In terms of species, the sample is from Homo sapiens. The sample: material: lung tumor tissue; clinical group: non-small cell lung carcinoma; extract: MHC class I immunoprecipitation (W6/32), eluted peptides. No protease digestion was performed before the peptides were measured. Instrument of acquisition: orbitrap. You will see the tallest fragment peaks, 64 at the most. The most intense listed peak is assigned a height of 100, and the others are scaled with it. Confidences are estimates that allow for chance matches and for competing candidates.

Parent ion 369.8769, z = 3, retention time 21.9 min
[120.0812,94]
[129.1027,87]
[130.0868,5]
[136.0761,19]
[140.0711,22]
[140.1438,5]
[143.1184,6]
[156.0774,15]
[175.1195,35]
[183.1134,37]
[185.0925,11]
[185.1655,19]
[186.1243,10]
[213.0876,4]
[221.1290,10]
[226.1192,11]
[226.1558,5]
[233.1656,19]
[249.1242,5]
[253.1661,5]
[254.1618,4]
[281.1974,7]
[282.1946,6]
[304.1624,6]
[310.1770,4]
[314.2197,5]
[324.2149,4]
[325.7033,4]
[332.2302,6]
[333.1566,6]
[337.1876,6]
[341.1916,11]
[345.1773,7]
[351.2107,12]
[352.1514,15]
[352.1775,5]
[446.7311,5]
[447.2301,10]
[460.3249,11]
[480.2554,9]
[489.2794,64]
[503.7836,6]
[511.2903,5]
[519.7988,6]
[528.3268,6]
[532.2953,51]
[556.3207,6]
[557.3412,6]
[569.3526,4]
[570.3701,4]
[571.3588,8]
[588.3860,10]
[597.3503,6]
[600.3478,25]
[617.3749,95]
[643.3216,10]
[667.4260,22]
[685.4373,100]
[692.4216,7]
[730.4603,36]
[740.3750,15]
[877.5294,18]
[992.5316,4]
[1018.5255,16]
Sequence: ETFIKGKER
Match confidence: high, 99%
Formula: C49H82N14O15 | Share of listed intensity explained: 35% | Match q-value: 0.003 | Protein match: Transcriptional repressor CTCF (CTCF, P49711) | Residues the ladder does not order: E1-T2, G6-K7
Peak assignments:
y5: 617.3749
immonium F: 120.0812
y4: 489.2794
y6: 730.4603
y1: 175.1195
y5-NH3: 600.3478
y7: 877.5294
y2: 304.1624
internal KGK: 314.2197
b2-H2O: 213.0876
b5(2+): 310.1770